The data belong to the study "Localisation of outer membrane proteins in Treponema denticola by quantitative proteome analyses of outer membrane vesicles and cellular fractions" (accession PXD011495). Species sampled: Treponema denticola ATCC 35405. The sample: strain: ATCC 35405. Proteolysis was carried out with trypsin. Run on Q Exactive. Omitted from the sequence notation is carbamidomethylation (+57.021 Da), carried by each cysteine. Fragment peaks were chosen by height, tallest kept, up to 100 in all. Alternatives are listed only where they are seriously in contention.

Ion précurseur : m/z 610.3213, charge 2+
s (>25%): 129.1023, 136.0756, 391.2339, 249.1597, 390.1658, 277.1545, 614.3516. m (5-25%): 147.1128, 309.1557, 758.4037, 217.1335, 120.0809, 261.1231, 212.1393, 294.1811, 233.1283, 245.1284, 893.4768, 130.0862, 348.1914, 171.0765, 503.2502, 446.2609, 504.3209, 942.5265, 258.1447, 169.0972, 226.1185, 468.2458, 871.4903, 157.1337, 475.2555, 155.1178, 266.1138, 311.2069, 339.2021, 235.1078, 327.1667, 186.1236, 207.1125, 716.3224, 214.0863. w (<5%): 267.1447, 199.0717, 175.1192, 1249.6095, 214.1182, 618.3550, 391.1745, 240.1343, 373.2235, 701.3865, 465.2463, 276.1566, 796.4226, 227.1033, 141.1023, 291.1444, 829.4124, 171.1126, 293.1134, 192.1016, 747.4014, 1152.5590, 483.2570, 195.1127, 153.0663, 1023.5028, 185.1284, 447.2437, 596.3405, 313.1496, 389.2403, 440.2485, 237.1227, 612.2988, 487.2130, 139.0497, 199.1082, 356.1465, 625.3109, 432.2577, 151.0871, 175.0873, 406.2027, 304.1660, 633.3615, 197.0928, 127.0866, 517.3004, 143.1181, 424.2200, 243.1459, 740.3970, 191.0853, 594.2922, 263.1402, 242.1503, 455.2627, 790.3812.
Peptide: (+26)-DGKPYEIPFK (likely)
Measured neutral mass: 1218.628 Da
Peak identities:
120.0809  immonium F
129.1023  y1-H2O
130.0862  y1-NH3
136.0756  immonium Y
147.1128  y1
171.0765  a2
199.0717  b2
277.1545  y2-NH3
294.1811  y2
309.1557  b3-H2O
327.1667  b3
373.2235  y3-H2O
390.1658  internal PYE
391.2339  y3
424.2200  b4
447.2437  y7++
503.2502  internal PYEI
504.3209  y4
633.3615  y5
716.3224  b6
796.4226  y6
829.4124  b7
893.4768  y7